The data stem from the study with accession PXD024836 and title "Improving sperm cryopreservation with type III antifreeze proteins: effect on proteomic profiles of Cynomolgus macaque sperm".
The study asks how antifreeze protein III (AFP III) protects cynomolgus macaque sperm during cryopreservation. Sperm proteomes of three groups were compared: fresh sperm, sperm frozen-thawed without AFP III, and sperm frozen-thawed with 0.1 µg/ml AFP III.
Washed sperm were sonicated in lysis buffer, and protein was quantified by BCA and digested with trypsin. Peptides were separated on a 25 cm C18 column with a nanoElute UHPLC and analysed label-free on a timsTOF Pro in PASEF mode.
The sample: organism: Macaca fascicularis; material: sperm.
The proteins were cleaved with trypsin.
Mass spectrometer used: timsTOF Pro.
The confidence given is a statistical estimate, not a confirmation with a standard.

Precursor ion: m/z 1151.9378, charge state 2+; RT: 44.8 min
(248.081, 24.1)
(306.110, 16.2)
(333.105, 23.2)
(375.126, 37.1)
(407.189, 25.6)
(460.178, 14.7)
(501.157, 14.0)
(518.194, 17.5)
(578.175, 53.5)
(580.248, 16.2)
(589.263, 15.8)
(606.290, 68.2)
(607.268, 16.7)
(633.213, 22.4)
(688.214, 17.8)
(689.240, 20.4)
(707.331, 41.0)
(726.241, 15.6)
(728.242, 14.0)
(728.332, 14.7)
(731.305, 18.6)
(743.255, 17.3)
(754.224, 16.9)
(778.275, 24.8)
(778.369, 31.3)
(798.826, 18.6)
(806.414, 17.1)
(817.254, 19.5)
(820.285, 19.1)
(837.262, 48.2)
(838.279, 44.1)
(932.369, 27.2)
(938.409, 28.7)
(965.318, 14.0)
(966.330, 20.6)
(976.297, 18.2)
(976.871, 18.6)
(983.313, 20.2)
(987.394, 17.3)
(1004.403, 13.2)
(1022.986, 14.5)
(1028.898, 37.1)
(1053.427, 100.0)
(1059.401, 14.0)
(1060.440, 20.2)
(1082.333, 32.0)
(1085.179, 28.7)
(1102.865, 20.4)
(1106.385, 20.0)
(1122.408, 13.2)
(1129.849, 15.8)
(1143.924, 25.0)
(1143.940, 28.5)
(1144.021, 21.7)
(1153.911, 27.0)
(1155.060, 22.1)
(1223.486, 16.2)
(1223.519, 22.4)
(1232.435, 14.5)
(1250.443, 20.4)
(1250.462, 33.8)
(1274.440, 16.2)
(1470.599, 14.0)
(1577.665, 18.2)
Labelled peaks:
407.189	y3 +MEK
606.290	y5 +QA
707.331	y6 +T
778.369	y7 +A
938.409	y8 +C(cam)
1053.427	y9 +D
1223.519	y11 +AV
1028.898	y18^2
578.175	b5
837.262	b7 +MQ
965.318	b8 +Q
1250.462	b11 +DAV
589.263	y5-NH3
1577.665	y14-NH3
976.871	y17-NH3^2
1232.435	b11-H2O
306.110	a3
460.178	int(QAME)
Likeliest peptide: DMSEDMQQDAVDC(cam)ATQAMEK, probability 99%
Calculated mass: 2301.8858 Da
Error: -10.7 ppm
Backbone bonds with an ion: 11 of 19
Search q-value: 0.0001
Observed mass: 2301.861 Da
Order not fixed by the main ion series: D1-M2, S3-D5, M6-Q7, A10-V11, Q16-A17, M18-K20